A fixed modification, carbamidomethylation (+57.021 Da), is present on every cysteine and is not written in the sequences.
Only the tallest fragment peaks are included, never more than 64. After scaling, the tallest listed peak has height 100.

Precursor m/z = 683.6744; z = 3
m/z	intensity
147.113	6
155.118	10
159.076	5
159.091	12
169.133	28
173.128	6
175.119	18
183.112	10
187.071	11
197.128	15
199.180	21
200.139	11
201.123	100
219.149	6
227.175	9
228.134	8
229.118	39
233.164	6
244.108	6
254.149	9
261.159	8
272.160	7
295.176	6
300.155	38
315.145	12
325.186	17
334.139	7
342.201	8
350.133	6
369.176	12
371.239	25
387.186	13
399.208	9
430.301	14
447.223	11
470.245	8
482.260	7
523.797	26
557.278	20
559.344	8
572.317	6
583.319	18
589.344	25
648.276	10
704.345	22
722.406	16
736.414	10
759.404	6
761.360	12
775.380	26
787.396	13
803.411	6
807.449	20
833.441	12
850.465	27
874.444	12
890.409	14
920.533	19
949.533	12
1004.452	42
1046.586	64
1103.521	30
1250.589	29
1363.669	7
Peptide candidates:
- N(+0.98)IASLGEIFVNDAFSASHR (0.98)
Modifications: deamidation on N1; Elemental formula: C90H137N25O30; Precursor error: +2.5 ppm; Intensity explained: 46%; Bonds covered: 14 of 18; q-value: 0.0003; From protein: Phosphoglycerate kinase (pgk, B5Y8I0); Organism: Coprothermobacter proteolyticus
Peak identities: a(2) (201.123); y(9) (1004.452); b(2) (229.118); b(3) (300.155); y(10) (1103.521); y(11) (1250.589); y(7) (775.380); y(6) (704.345); y(5) (557.278); y(1) (175.119); y(8) (890.409); b(4) (387.186); b(4)-H2O (369.176); internal GEIF (447.223); internal GE (187.071); y(3) (399.208); internal IF (261.159); y(4) (470.245); b(5)-H2O (482.260); y(12) (1363.669); a(3) (272.160); internal DAF (334.139); internal IF-CO (233.164); internal AS (159.076)

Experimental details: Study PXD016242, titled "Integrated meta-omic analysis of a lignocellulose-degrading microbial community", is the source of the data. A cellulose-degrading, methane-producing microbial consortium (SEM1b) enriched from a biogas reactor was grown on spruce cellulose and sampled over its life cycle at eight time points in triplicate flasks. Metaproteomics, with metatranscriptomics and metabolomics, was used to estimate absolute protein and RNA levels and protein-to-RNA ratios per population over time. The sample: organism: SEM1b microbial consortium (Ruminiclostridium thermocellum, Coprothermobacter proteolyticus, Methanothermobacter thermautotrophicus and others); material: cells from culture; medium: spruce cellulose medium; time: 18 h. Proteins were digested with trypsin. These are HCD spectra acquired on Q Exactive.